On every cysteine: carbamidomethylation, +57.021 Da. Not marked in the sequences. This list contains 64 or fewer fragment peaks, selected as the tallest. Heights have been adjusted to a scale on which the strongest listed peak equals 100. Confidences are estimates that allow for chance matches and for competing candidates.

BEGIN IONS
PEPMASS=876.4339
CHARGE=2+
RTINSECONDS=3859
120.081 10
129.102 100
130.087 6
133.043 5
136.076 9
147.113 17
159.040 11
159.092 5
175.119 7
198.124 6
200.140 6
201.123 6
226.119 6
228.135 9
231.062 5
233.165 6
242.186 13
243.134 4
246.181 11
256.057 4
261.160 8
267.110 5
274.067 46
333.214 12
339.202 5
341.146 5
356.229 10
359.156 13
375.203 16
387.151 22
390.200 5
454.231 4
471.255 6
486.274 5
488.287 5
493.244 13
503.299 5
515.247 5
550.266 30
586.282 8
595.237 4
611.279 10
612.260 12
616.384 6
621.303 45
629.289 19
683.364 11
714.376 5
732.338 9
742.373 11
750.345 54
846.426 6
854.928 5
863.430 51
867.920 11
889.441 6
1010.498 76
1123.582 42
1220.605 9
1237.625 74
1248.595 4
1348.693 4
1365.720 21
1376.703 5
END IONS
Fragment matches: 147.113: y1 +K | 246.181: y2 +V | 333.214: y3 +S | 493.244: y4 +C | 550.266: y5 +G | 621.303: y6 +A | 750.345: y7 +E | 863.430: y8 +I | 1010.498: y9 +F | 1123.582: y10 +L | 1237.625: y11 +N | 1365.720: y12 +K | 683.364: y12^2+ | 159.040: b1 +(carb)-D | 274.067: b2 +D | 387.151: b3 +L | 515.247: b4 +K | 629.289: b5 +N | 742.373: b6 +L | 889.441: b7 +F | 129.102: y1-H2O | 130.087: y1-NH3 | 732.338: y7-H2O | 1220.605: y11-NH3 | 1348.693: y12-NH3 | 256.057: b2-H2O | 611.279: b5-H2O | 612.260: b5-NH3 | 359.156: a3 | 714.376: a6 | 867.920: prec-NH3^2+ | 200.140: internal-NL-CO | 228.135: internal-NL | 233.165: internal-LF-CO | 242.186: internal-LK | 243.134: internal-IE | 261.160: internal-LF | 356.229: internal-LKN | 375.203: internal-NLF | 390.200: internal-FIE | 471.255: internal-DLKN | 488.287: internal-NLFI | 503.299: internal-KNLF | 120.081: Imm-F | 133.043: Imm-C(cam)
Best candidate: (carb)-DDLKNLFIEAGCSVK, 0.99
PTMs: carbamylation on the N-terminus; Molecular formula: C75H122N20O26S; Theoretical neutral mass: 1750.8560 Da; Backbone bonds with an ion: 14 of 14; Protein: Polypyrimidine tract-binding protein 3 (PTBP3, O95758); Protein positions: 489-503; Protein's organism: Homo sapiens

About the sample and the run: The origin of the sample is Homo sapiens. Conditions of this sample: clinical group: histologically normal; time: adult; material: natural killer cells; extract: basic reversed-phase peptide fractionation; method: basic reversed-phase fractionation, LTQ Orbitrap Elite; fraction: 02. Fragmented using HCD.